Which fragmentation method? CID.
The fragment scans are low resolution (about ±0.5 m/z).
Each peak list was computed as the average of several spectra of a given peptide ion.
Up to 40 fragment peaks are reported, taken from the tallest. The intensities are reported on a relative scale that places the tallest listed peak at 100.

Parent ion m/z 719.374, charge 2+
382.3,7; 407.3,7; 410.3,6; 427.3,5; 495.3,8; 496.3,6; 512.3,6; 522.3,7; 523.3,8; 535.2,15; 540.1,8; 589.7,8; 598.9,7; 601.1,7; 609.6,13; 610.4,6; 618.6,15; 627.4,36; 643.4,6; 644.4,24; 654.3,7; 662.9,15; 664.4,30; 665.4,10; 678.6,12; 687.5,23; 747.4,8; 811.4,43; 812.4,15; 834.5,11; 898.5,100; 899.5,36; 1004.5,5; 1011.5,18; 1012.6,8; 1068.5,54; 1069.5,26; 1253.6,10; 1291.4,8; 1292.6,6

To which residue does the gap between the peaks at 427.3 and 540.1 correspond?
The observed gap, 112.8, agrees with the residue mass of leucine or isoleucine (L/I), 113.1.

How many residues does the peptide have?
Residue count: 13.

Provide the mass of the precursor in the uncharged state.
Applying (m/z − 1.00728) × 2 yields 1436.733 Da.

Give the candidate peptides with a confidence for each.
{"IAGQGLSFEQM[Oxidation]LK": 0.99}

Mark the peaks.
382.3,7 unassigned; 407.3,7 y3; 410.3,6 b5-NH3; 427.3,5 b5; 495.3,8 unassigned; 496.3,6 unassigned; 512.3,6 a6; 522.3,7 b6-H2O; 523.3,8 b6-NH3; 535.2,15 y4; 540.1,8 b6; 589.7,8 unassigned; 598.9,7 y10^2; 601.1,7 unassigned; 609.6,13 unassigned; 610.4,6 unassigned; 618.6,15 unassigned; 627.4,36 b7 or y11^2; 643.4,6 unassigned; 644.4,24 unassigned; 654.3,7 unassigned; 662.9,15 y12^2; 664.4,30 y5; 665.4,10 y5 iso1; 678.6,12 unassigned; 687.5,23 unassigned; 747.4,8 unassigned; 811.4,43 y6; 812.4,15 y6 iso1; 834.5,11 unassigned; 898.5,100 y7; 899.5,36 y7 iso1; 1004.5,5 unassigned; 1011.5,18 y8; 1012.6,8 y8 iso1; 1068.5,54 y9; 1069.5,26 y9 iso1; 1253.6,10 y11; 1291.4,8 b12; 1292.6,6 b12 iso1

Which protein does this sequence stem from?
Metalloprotease PmbA (pmbA, P0AFK0), residues 353 to 365.

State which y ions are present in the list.
y3, y4, y5, y6, y7, y8, y9, y10, y11 and y12.

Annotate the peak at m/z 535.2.
m/z 535.2 is assigned as y4, that is, the last 4 residues (QMLK), charge 1+.